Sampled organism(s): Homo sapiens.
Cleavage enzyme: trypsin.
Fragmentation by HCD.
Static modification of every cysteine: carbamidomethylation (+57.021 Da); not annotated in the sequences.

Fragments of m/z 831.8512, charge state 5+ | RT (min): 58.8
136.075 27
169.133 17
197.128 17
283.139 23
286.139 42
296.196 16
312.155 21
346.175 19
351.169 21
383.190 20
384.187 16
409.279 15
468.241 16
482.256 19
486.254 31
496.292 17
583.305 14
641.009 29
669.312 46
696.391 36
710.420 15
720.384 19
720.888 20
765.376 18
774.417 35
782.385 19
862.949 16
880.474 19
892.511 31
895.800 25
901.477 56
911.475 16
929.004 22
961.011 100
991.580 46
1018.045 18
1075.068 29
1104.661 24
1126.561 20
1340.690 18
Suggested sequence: VADLSPIPVVLYSVPANTGLDLPVDAVVTLSQHPNIVGM[+15.9949]K
P(correct): 90%
PTMs: oxidation on M39; Calculated mass: 4154.2337 Da; Explained intensity: 80%; Taxon: Homo sapiens; Order not fixed by the main ion series: V1-D3, L4-S5, P8-V9, Y12-V14, P15-L20, D21-L22, P23-V24, D25-V27, T29-L30, S31-Q32, P34-V37, G38-K40
Fragment assignments: 136.08 [immonium Y], 169.13 [internal PV-28], 197.13 [internal PV], 283.14 [internal PAN], 286.14 [b3], 296.20 [internal PVV], 312.16 [internal PVD], 351.17 [y3], 383.19 [internal PVDA], 384.19 [internal PANT], 409.28 [internal IPVV], 468.24 [b5-18], 482.26 [internal PVDAV], 486.25 [b5], 583.31 [b6], 641.01 [y18^3], 696.39 [b7], 710.42 [y7-64], 720.38 [y13^2], 720.89 [y13^2 isotope], 774.42 [y7], 862.95 [y16^2], 892.51 [b9], 901.48 [y26^3], 911.48 [y8], 961.01 [y18^2], 991.58 [b10], 1075.07 [y20^2], 1104.66 [b11], 1126.56 [y10], 1340.69 [y12]